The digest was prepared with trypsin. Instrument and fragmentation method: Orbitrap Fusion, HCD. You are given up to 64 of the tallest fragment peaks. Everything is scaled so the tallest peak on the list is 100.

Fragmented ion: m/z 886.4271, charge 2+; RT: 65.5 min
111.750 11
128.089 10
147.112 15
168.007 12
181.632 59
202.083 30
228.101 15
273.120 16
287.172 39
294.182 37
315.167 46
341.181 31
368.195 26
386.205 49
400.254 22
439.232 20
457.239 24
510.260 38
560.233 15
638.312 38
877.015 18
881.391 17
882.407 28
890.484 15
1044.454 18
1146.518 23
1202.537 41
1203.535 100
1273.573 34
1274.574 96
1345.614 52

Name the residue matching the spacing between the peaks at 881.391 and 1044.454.
The residue matching the gap of 163.063 is tyrosine (Y), residue mass 163.063.

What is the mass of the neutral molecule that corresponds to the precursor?
1770.840 Da, which is the difference m/z − 1.00728 multiplied by 2.

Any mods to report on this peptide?
No reportable modification.

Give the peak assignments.
147.112: y1
294.182: y2
510.260: y4
638.312: y6
881.391: y8
1044.454: y9
1202.537: y11
1273.573: y12
315.167: b4
1345.614: b15-18
287.172: a4
202.083: int SGG

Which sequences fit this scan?
ISGGLAAGTYNEGATDFK
Conf.: high
Alternative assignments: ISGGALAGTYNEGATDFK [very low]
Two adjacent residues could be the other way round.

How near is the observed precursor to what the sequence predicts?
We calculate m/z 886.4285, so the error is -1.6 ppm.

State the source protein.
(thale cress) hypothetical protein (AT9943_LOCUS5426, A0A7G2E4E8), residues 540 to 557 (not unique: other genes encoding it, 3).

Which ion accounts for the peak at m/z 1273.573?
m/z 1273.573 is identified as y12, representing the last 12 residues (AGTYNEGATDFK), charge 1+.